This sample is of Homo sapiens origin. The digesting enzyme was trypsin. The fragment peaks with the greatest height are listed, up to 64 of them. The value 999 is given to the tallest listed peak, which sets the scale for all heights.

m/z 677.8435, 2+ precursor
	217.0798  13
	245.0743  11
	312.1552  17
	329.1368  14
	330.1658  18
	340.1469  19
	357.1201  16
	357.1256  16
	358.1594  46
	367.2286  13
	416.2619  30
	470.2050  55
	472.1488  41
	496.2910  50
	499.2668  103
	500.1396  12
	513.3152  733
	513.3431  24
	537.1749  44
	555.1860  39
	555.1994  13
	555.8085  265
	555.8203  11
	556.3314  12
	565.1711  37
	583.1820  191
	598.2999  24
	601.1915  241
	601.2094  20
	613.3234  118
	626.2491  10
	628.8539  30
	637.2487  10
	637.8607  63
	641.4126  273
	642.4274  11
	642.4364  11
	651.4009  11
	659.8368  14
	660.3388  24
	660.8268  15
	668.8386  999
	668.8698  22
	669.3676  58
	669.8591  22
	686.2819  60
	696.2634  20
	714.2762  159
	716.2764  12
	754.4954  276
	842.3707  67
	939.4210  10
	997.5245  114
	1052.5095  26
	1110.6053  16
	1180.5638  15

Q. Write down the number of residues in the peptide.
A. Residues: 10.

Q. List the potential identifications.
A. EDLY(ph)LKPIQR [0.99]

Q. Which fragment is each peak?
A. a2 217.0798, b2 245.0743, a3 330.1658, b3-H2O 340.1469, LY(ph) internal 357.1201, b3 358.1594, y3 416.2619, LY(ph)L internal 470.2050, DLY(ph) internal 472.1488, y4-NH3 496.2910, y7^2 499.2668, y4 513.3152, y8^2 555.8085, b4-H2O 583.1820, LY(ph)LK internal 598.2999, b4 601.1915, y9^2 613.3234, prec-H3PO4^2 628.8539, y5 641.4126, prec-H2O^2 668.8386, a5 686.2819, b5-H2O 696.2634, b5 714.2762, y6 754.4954, b6 842.3707, b7 939.4210, y7 997.5245, b8 1052.5095, y8 1110.6053, b9 1180.5638

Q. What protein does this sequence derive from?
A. Elongation factor 2 (EEF2, P13639), residues 440 to 449.